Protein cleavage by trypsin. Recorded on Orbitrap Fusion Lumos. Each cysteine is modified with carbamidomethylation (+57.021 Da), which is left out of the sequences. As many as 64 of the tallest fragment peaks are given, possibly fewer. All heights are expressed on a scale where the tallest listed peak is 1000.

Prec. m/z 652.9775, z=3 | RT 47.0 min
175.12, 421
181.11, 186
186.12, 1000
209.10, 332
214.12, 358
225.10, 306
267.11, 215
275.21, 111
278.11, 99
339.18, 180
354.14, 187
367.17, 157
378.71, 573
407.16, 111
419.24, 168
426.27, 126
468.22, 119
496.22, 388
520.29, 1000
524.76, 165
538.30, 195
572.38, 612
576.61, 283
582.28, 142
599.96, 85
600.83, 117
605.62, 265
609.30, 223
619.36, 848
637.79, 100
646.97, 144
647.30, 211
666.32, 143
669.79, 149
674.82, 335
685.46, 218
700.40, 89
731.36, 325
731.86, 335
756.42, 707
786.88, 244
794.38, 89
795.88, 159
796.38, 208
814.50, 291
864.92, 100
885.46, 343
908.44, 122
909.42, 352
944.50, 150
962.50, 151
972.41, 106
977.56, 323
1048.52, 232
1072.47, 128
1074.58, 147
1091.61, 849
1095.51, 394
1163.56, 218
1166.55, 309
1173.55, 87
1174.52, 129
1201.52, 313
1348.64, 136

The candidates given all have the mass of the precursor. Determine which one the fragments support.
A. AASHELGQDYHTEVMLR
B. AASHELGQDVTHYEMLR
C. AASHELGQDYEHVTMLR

Pick C, AASHELGQDYEHVTMLR. Counting the matched b and y ions gives 18 for A, 16 for B and 24 for C.

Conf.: almost certain, 99%
Fragment assignments: [(175.12, "y1"), (419.24, "y3"), (520.29, "y4"), (619.36, "y5"), (756.42, "y6"), (378.71, "y6(2+)"), (885.46, "y7"), (1048.52, "y8"), (524.76, "y8(2+)"), (1163.56, "y9"), (582.28, "y9(2+)"), (1348.64, "y11"), (674.82, "y11(2+)"), (731.36, "y12(2+)"), (795.88, "y13(2+)"), (576.61, "y14(3+)"), (605.62, "y15(3+)"), (367.17, "b4"), (496.22, "b5"), (609.30, "b6"), (666.32, "b7"), (794.38, "b8"), (909.42, "b9"), (1072.47, "b10"), (1201.52, "b11"), (669.79, "b12(2+)"), (637.79, "y10-NH3(2+)"), (786.88, "y13-H2O(2+)"), (339.18, "a4"), (468.22, "a5"), (646.97, "precursor-H2O(3+)"), (647.30, "precursor-NH3(3+)"), (225.10, "int(SH)"), (267.11, "int(HE)"), (354.14, "int(SHE)"), (407.16, "int(QDY)"), (731.86, "y12(2+) isotope"), (796.38, "y13(2+) isotope")]